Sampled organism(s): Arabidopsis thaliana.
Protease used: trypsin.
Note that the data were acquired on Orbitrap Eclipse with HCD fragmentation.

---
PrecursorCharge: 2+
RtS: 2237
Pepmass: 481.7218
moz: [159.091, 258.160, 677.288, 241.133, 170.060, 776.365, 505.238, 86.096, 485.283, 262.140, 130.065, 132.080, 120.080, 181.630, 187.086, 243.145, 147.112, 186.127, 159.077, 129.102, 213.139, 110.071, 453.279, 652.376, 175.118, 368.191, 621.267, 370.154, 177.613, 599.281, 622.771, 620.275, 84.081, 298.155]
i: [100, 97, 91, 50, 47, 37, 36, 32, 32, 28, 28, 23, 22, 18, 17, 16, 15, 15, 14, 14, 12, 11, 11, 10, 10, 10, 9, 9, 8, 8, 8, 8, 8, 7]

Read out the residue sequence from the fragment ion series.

In neutral form, the 2+ precursor at m/z 481.7218 has a mass of 961.429 Da.

y ions in order from the C-terminus, measured from water plus a proton (19.018):
y1 147.112: +128.094 = K
y2 262.140: +115.028 = D
y4 505.238: +243.098 = tentatively D + Q, or E + N, or G + W, order unknown
y5 620.275: +115.037 = D
y6 677.288: +57.013 = G
y7 776.365: +99.077 = V
End of the y ladder to MH+: 186.07 = W

Sequence with mass gaps: WVGD[gap 243.098]DK.

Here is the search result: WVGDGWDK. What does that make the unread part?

- GW: calculated 243.101, observed 243.098
Whole peptide: calculated 961.429 Da, measured 961.429.

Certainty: 99%
Annotated peaks:
- immonium K-NH3, 84.081
- y1-H2O, 129.102
- y1, 147.112
- immonium W, 159.091
- a2, 258.160
- y2, 262.140
- y4, 505.238
- y5, 620.275
- y6, 677.288
- y7, 776.365